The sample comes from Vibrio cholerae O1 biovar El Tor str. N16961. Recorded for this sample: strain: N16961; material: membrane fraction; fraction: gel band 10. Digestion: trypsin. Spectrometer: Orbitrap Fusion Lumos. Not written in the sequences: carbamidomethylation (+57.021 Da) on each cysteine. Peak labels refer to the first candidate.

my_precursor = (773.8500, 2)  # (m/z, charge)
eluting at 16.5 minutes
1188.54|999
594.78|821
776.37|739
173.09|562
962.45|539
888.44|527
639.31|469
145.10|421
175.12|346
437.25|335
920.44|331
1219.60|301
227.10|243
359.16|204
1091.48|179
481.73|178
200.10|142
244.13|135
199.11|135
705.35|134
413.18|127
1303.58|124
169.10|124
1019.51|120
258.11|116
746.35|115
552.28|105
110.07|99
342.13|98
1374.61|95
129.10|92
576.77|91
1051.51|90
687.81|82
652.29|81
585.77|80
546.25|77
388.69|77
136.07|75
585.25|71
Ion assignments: y1 +R at 175.12 | y3 +YV at 437.25 | y4 +D at 552.28 | y5 +S at 639.31 | y6 +H at 776.37 | y6^2+ at 388.69 | y7 +W at 962.45 | y7^2+ at 481.73 | y8 +E at 1091.48 | y8^2+ at 546.25 | y9 +P at 1188.54 | y9^2+ at 594.78 | y10 +D at 1303.58 | y10^2+ at 652.29 | y11 +A at 1374.61 | y11^2+ at 687.81 | b2 +TA at 173.09 | b3 +A at 244.13 | b4 +D at 359.16 | b6 +PE at 585.25 | y9-H2O^2+ at 585.77 | a2 at 145.10 | internal-PE-CO at 199.11 | internal-PE at 227.10 | internal-AAD at 258.11 | internal-DPE at 342.13 | internal-PEW at 413.18 | imm. H at 110.07 | imm. Y at 136.07
ID: TAADPEWHSDYVR
Assignment confidence: almost certain, 99%
Other possibilities: none
Chemical formula: C68H95N19O23
Calculated mass: 1545.6848 Da
Matched intensity: 79%
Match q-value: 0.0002
From protein: HPt domain-containing protein (VC_1080, Q9KT25)
Location: 81-93
Organism: Vibrio cholerae
Precursor neutral mass: 1545.685 Da